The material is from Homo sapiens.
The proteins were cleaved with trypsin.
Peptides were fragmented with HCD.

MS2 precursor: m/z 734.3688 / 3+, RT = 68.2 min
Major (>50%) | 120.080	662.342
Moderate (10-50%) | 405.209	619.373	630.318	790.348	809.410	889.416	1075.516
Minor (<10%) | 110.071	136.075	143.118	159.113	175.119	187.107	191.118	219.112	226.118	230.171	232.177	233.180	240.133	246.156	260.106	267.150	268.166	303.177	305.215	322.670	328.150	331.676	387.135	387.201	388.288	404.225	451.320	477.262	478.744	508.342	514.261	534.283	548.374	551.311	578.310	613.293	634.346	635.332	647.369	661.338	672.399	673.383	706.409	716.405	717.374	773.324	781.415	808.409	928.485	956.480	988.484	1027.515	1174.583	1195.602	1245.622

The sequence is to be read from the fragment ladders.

With m/z 734.3688 and charge 3+, the precursor has a neutral mass of 2200.085 Da.

y series | from C-terminus | start H2O + H+ (19.018):
y1 175.119: +156.101 = R
y2 246.156: +71.037 = A
y3 303.177: +57.021 = G
y4 404.225: +101.048 = T
y6 630.318: +226.093 = perhaps E + P (order unknown)
y7 790.348: +160.030 = C(+57.02)
y8 889.416: +99.068 = V
y9 988.484: +99.068 = V
y10 1075.516: +87.032 = S
y11 1174.583: +99.067 = V
y12 1245.622: +71.039 = A
End of the y ladder to MH+: 955.47 = a gap of unknown composition

Reading from the N-terminal end, the b series starts at a proton (1.007):
b2 477.262: +476.255 = perhaps D + G, after taking off the terminal +304.21 (order unknown)
b3 534.283: +57.021 = G
b4 662.342: +128.059 = Q
b5 809.410: +147.068 = F
b6 956.480: +147.070 = F
b7 1027.515: +71.035 = A

So far the sequence reads {476.255}GQFFAVSVVC(+57.02){226.093}TGAR, with masses in place of the unread parts.

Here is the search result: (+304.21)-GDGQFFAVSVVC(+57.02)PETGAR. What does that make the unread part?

(+304.21)-GD weighs 476.256, for the gap of 476.255.
PE weighs 226.095, for the gap of 226.093.
Peptide mass: 2200.091 Da (calculated).

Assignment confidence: firm, 99%
Annotated peaks: y1 175.119, y2 246.156, y3 303.177, y4 404.225, y6 630.318, y7 790.348, y8 889.416, y9 988.484, y10 1075.516, y11 1174.583, y12 1245.622, b2 477.262, b3 534.283, b4 662.342, b5 809.410, b6 956.480, b7 1027.515, y4-NH3 387.201, y6-NH3 613.293, y7-NH3 773.324, b9-H2O 1195.602, a4 634.346, a5 781.415, a6 928.485, int. VS-CO 159.113, int. VS 187.107, int. FA-CO 191.118, int. FA 219.112, int. VC(+57.02) 260.106, int. PET 328.150, int. C(+57.02)PE 387.135, int. FAVS 405.209, imm(F) 120.080, cleaved tag 305.215